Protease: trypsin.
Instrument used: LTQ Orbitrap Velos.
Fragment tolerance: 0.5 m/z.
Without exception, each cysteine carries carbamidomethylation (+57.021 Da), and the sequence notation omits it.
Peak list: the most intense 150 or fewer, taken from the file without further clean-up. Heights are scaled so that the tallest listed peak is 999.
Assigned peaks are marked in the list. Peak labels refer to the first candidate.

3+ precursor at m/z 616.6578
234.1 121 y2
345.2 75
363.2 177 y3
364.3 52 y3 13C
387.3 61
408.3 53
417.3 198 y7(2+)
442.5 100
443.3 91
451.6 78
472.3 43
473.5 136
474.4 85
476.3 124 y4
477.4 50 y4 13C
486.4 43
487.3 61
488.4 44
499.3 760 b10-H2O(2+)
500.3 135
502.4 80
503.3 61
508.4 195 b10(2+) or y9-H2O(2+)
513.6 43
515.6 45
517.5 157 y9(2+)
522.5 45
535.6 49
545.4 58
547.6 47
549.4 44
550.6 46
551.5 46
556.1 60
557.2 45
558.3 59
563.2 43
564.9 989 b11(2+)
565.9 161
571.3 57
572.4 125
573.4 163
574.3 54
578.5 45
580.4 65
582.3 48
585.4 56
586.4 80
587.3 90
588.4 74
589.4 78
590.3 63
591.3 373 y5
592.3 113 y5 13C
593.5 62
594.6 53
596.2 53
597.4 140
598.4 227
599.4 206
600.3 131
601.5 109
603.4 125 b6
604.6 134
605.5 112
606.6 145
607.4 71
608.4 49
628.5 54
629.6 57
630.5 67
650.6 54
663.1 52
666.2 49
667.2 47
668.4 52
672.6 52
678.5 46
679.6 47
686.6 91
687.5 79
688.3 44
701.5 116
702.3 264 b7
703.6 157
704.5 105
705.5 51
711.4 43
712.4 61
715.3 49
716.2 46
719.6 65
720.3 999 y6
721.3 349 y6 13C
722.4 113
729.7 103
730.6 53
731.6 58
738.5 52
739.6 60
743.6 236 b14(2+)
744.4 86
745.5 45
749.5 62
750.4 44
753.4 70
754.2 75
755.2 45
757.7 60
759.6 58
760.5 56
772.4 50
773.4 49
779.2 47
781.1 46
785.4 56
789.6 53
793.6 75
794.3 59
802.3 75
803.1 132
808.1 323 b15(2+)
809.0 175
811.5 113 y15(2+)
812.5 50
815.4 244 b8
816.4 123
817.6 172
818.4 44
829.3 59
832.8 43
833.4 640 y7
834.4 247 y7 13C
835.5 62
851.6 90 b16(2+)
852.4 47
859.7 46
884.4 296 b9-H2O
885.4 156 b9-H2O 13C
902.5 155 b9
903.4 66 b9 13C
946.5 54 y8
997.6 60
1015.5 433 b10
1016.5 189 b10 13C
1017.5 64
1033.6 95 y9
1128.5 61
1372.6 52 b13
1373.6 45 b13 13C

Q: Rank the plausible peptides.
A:
#1 ILGM(+15.99)GDVLSLIEDIESK, almost certain

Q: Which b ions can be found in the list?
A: b6, b7, b8, b9, b10, b11, b13, b14, b15 and b16.